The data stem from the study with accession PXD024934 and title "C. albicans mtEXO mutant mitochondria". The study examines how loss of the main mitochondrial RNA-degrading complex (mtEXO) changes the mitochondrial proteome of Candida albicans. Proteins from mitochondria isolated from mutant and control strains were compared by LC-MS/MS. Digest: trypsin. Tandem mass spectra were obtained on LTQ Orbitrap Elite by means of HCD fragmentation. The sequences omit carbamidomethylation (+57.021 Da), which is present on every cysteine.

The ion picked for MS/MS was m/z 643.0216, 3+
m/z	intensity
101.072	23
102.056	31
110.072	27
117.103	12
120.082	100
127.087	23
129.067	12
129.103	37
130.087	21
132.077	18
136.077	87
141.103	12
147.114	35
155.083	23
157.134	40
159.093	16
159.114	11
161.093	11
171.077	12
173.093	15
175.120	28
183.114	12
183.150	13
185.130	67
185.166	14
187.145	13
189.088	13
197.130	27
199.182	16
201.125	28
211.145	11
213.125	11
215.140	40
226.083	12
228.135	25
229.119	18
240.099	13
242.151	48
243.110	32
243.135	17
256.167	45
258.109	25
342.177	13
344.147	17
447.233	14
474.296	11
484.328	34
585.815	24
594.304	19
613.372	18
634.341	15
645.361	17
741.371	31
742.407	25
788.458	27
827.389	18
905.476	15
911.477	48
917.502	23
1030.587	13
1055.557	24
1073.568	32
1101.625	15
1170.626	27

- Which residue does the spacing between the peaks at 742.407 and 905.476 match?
  Gap of 163.069 observed, consistent with residue mass 163.063 for tyrosine (Y).

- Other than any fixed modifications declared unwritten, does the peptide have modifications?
  None to report.

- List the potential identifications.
  GALIFTGPPPAYEEPIRV
Match probability: 99%

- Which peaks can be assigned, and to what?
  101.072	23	a2
102.056	31	immonium E
110.072	27	none
117.103	12	none
120.082	100	immonium F
127.087	23	none
129.067	12	b2
129.103	37	none
130.087	21	none
132.077	18	none
136.077	87	immonium Y
141.103	12	none
147.114	35	none
155.083	23	none
157.134	40	none
159.093	16	none
159.114	11	none
161.093	11	none
171.077	12	none
173.093	15	none
175.120	28	none
183.114	12	none
183.150	13	none
185.130	67	none
185.166	14	none
187.145	13	none
189.088	13	none
197.130	27	none
199.182	16	none
201.125	28	none
211.145	11	none
213.125	11	none
215.140	40	none
226.083	12	none
228.135	25	none
229.119	18	none
240.099	13	none
242.151	48	b3
243.110	32	none
243.135	17	none
256.167	45	none
258.109	25	none
342.177	13	none
344.147	17	none
447.233	14	none
474.296	11	none
484.328	34	y4
585.815	24	y10^2+
594.304	19	none
613.372	18	y5
634.341	15	y11^2+
645.361	17	none
741.371	31	none
742.407	25	y6
788.458	27	none
827.389	18	none
905.476	15	y7
911.477	48	none
917.502	23	none
1030.587	13	none
1055.557	24	y9-H2O
1073.568	32	y9
1101.625	15	none
1170.626	27	y10
Likely co-fragmented peptide: IAALESAGVVVEK (2+), giving y1 147.114, b2 185.130, b3 256.167, y4 474.296, y8 788.458, y9 917.502, y10 1030.587, y11 1101.625